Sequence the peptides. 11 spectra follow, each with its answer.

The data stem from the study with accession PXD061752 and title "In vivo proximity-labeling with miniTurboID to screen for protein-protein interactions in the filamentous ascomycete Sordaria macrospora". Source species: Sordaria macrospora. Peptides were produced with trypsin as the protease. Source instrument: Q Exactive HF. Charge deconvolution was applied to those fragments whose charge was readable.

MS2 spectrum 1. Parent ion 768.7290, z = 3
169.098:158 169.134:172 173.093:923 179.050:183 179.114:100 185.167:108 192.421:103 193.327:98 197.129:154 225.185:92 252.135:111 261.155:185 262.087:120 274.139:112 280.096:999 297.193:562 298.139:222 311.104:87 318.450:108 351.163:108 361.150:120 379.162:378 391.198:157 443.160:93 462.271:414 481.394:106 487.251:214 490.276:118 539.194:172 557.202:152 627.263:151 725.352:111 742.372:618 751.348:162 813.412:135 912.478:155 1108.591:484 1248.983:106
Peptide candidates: {"TATPAEEAEPAKPVVAPASPENK": "fairly high"}
Mass error: +0.3 ppm | Protein match: HMG box domain-containing protein (SMACR_02857, A0A8S8ZTQ2) | Protein's organism: Sordaria macrospora | Neutral mass: 2303.165 Da
Explained peaks: 261.155 -> y2+, 487.251 -> y4+, 742.372 -> y7+, 813.412 -> y8+, 912.478 -> y9+, 1108.591 -> y11+, 173.093 -> b2+, 274.139 -> b3+, 725.352 -> y7-NH3+, 297.193 -> int(PAK), 298.139 -> int(PAE), 627.263 -> int(PAEEAE)

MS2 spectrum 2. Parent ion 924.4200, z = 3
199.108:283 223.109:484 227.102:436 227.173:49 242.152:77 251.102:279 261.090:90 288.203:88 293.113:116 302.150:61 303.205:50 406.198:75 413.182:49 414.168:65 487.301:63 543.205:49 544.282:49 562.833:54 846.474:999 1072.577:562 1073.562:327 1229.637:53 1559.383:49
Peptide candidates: {"SYYELGESEMEFSFPEPGFLEGVK": "fairly high"}
Mass error: +0.8 ppm | Protein match: Elongation factor 3 (SMACR_03040, A0A8S8ZNZ7) | Protein's organism: Sordaria macrospora | Neutral mass: 2770.238 Da
Explained peaks: 303.205 -> y3+, 846.474 -> y8+, 1072.577 -> y10+, 251.102 -> b2+, 414.168 -> b3+, 543.205 -> b4+, 223.109 -> a2+, 199.108 -> int(PE-CO), 227.102 -> int(PE), 261.090 -> int(EM), 293.113 -> int(YE), 302.150 -> int(PGF), 406.198 -> int(YEL), 544.282 -> int(PGFLE)

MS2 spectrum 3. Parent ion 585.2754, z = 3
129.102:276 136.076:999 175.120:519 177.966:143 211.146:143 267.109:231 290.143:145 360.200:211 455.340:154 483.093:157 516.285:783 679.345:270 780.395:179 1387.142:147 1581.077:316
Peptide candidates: {"HETGSIDSFTYGVANR": "fairly high"}
Mass error: -1.3 ppm | Protein match: Glutamine synthetase (SMACR_06609, A0A8S8ZPY6) | Protein's organism: Sordaria macrospora | Neutral mass: 1752.804 Da
Explained peaks: 175.120 -> y1+, 360.200 -> y3+, 516.285 -> y5+, 679.345 -> y6+, 780.395 -> y7+, 267.109 -> b2+, 136.076 -> immonium Y

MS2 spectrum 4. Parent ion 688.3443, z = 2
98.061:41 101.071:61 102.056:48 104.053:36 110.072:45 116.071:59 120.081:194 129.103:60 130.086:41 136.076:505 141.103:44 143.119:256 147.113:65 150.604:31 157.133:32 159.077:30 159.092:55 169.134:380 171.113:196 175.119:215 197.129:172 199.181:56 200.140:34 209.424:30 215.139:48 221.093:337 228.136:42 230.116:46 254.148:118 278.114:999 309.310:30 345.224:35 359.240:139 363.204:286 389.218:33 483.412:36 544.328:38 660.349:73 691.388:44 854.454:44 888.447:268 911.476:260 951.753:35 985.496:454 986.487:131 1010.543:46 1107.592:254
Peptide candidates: {"YGGLPPMWDALR": "high"}
Mass error: -1.0 ppm | Protein match: PRO22 (pro22, A0A8S8ZZ05) | Protein's organism: Sordaria macrospora | Neutral mass: 1374.674 Da
Explained peaks: 175.119 -> y1+, 359.240 -> y3+, 660.349 -> y5+, 888.447 -> y7+, 985.496 -> y8+, 221.093 -> b2+, 278.114 -> b3+, 143.119 -> int(GL-CO), 171.113 -> int(GL), 228.136 -> int(GGL), 104.053 -> immonium M, 136.076 -> immonium Y, 159.092 -> immonium W

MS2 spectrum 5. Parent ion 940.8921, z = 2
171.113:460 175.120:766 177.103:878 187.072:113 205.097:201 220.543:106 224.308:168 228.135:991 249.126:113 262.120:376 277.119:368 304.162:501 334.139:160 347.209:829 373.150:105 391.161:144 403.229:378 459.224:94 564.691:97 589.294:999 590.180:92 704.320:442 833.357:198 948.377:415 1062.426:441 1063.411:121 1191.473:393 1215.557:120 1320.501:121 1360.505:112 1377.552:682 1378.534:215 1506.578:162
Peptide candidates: {"LGGFEGEENDEDGEVER": "high"}
Mass error: -0.6 ppm | Protein match: Serine/threonine-protein phosphatase 2A activator (SMACR_03446, A0A8S8ZVF7) | Protein's organism: Sordaria macrospora | Neutral mass: 1879.770 Da
Explained peaks: 175.120 -> y1+, 304.162 -> y2+, 403.229 -> y3+, 589.294 -> y5+, 704.320 -> y6+, 833.357 -> y7+, 948.377 -> y8+, 1062.426 -> y9+, 1191.473 -> y10+, 1320.501 -> y11+, 1377.552 -> y12+, 1506.578 -> y13+, 171.113 -> b2+, 228.135 -> b3+, 1360.505 -> y12-NH3+, 177.103 -> int(GF-CO), 187.072 -> int(EG), 205.097 -> int(GF), 262.120 -> int(GGF), 277.119 -> int(FE), 334.139 -> int(GFE), 391.161 -> int(GGFE)

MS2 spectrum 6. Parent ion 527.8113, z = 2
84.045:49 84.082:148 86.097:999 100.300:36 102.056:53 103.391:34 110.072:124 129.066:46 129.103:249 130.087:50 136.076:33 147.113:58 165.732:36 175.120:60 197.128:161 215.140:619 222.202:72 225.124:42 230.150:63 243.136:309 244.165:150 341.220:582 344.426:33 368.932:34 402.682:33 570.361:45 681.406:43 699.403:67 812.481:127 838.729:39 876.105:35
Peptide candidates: {"EILETKPPK": "high"}
Mass error: +1.0 ppm | Protein match: TOM70 protein (SMACR_07824, A0A8S8ZQ78) | Protein's organism: Sordaria macrospora | Neutral mass: 1053.608 Da
Explained peaks: 147.113 -> y1+, 244.165 -> y2+, 341.220 -> y3+, 570.361 -> y5+, 699.403 -> y6+, 812.481 -> y7+, 243.136 -> b2+, 129.103 -> y1-H2O+, 130.087 -> y1-NH3+, 225.124 -> b2-H2O+, 102.056 -> a1+, 215.140 -> a2+, 230.150 -> int(TK), 84.045 -> immonium E-H2O, 84.082 -> immonium K-NH3, 86.097 -> immonium L/I

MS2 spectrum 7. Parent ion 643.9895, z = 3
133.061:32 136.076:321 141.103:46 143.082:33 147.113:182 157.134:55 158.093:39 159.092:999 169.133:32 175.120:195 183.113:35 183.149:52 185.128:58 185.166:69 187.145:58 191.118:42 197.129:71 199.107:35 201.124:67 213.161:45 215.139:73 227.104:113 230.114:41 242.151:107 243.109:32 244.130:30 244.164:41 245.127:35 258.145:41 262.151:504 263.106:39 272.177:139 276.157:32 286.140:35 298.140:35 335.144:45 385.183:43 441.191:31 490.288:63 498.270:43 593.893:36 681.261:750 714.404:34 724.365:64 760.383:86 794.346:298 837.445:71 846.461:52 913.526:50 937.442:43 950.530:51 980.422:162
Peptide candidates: {"LAGGQAPEILWIGC(cam)SDSR": "high"}
Mass error: +2.7 ppm | Protein match: Carbonic anhydrase (cas1, C1L335) | Protein's organism: Sordaria macrospora | Neutral mass: 1928.947 Da
Explained peaks: 175.120 -> y1+, 262.151 -> y2+, 681.261 -> y6+, 794.346 -> y7+, 980.422 -> y8+, 185.128 -> b2+, 242.151 -> b3+, 498.270 -> b6+, 724.365 -> b8+, 837.445 -> b9+, 950.530 -> b10+, 158.093 -> y1-NH3+, 245.127 -> y2-NH3+, 157.134 -> a2+, 199.107 -> int(PE-CO), 227.104 -> int(PE), 243.109 -> int(GGQ), 298.140 -> int(APE), 159.092 -> immonium W

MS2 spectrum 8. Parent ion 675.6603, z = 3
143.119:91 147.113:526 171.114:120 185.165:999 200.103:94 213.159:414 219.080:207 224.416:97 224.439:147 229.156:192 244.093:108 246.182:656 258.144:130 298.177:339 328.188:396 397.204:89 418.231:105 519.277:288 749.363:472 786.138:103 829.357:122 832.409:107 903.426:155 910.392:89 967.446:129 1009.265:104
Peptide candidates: {"VLDMQDGSIVAM(ox)TETGDVK": "fairly high"}
Mass error: +7.3 ppm | Protein match: Translation elongation factor IF5A C-terminal domain-containing protein (SMACR_01601, A0A8S8ZZ67) | Protein's organism: Sordaria macrospora | Neutral mass: 2023.959 Da
Explained peaks: 147.113 -> y1+, 246.182 -> y2+, 418.231 -> y4+, 519.277 -> y5+, 749.363 -> y7+, 967.446 -> y9+, 213.159 -> b2+, 328.188 -> b3+, 229.156 -> y2-NH3+, 832.409 -> y8-CH4SO+, 185.165 -> a2+, 143.119 -> int(VA-CO), 171.114 -> int(VA), 219.080 -> int(AM(ox)), 244.093 -> int(QD), 258.144 -> int(GSI)

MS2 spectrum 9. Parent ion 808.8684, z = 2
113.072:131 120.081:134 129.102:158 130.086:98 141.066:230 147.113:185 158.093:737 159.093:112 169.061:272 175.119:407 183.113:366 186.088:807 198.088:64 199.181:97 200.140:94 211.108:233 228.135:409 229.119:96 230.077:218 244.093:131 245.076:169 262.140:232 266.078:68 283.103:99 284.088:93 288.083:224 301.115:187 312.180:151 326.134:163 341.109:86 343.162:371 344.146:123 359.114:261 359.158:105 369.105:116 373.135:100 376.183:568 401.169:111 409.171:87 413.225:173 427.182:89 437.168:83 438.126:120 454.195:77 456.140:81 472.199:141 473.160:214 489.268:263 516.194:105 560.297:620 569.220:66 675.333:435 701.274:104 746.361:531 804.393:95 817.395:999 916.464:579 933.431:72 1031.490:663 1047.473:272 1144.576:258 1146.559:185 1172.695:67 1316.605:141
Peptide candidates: {"NADGDLDVAADFTHR": "high"}
Mass error: -0.3 ppm | Protein match: PRO11 (pro11, A0A8S8ZGG8) | Protein's organism: Sordaria macrospora | Neutral mass: 1615.722 Da
Explained peaks: 175.119 -> y1+, 312.180 -> y2+, 413.225 -> y3+, 560.297 -> y4+, 746.361 -> y6+, 817.395 -> y7+, 916.464 -> y8+, 1031.490 -> y9+, 1144.576 -> y10+, 186.088 -> b2+, 301.115 -> b3+, 473.160 -> b5+, 701.274 -> b7+, 169.061 -> b2-NH3+, 283.103 -> b3-H2O+, 284.088 -> b3-NH3+, 341.109 -> b4-NH3+, 456.140 -> b5-NH3+, 569.220 -> b6-NH3+, 158.093 -> a2+, 229.119 -> int(DL), 244.093 -> int(ADG), 288.083 -> int(DGD), 344.146 -> int(DLD), 401.169 -> int(DGDL), 120.081 -> immonium F

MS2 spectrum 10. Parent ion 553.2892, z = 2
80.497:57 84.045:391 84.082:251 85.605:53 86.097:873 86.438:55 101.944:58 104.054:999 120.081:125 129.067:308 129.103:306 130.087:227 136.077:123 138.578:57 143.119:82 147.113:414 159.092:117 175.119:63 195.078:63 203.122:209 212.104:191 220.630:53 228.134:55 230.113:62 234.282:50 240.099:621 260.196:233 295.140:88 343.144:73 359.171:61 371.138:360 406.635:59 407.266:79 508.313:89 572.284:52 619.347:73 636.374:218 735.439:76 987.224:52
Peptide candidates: {"(pyro)-QQMVQTFLK": "high"}
Mass error: +0.1 ppm | Protein match: Uncharacterized protein (SMACR_08289, A0A8S8ZPF2) | Protein's organism: Sordaria macrospora | Neutral mass: 1104.564 Da
Explained peaks: 147.113 -> y1+, 260.196 -> y2+, 407.266 -> y3+, 508.313 -> y4+, 636.374 -> y5+, 735.439 -> y6+, 240.099 -> b2+, 371.138 -> b3+, 129.103 -> y1-H2O+, 130.087 -> y1-NH3+, 619.347 -> y5-NH3+, 84.045 -> a1+, 212.104 -> a2+, 343.144 -> a3+, 228.134 -> int(VQ), 230.113 -> int(QT), 84.082 -> immonium K-NH3, 86.097 -> immonium L/I, 104.054 -> immonium M, 120.081 -> immonium F

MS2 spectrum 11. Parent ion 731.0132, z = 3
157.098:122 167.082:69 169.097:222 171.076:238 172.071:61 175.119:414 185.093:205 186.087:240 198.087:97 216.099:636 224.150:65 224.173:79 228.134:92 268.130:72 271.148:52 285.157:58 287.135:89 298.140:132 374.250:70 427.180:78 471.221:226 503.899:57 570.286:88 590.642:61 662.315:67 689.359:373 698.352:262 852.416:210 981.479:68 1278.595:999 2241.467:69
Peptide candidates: {"TNPSTGQVQPAEEYGEEAKR": "fairly high"}
Mass error: -0.5 ppm | Protein match: Probable endonuclease LCL3 (SMACR_05033, A0A8S9A2R0) | Protein's organism: Sordaria macrospora | Neutral mass: 2190.018 Da
Explained peaks: 175.119 -> y1+, 374.250 -> y3+, 689.359 -> y6+, 852.416 -> y7+, 981.479 -> y8+, 1278.595 -> y11+, 216.099 -> b2+, 198.087 -> b2-H2O+, 285.157 -> a3+, 157.098 -> int(PS-CO), 167.082 -> int(PS-H2O), 169.097 -> int(PA), 185.093 -> int(PS), 186.087 -> int(GQ), 228.134 -> int(QV), 287.135 -> int(TGQ), 298.140 -> int(PAE), 427.180 -> int(PAEE), 471.221 -> int(PSTGQ), 570.286 -> int(PSTGQV)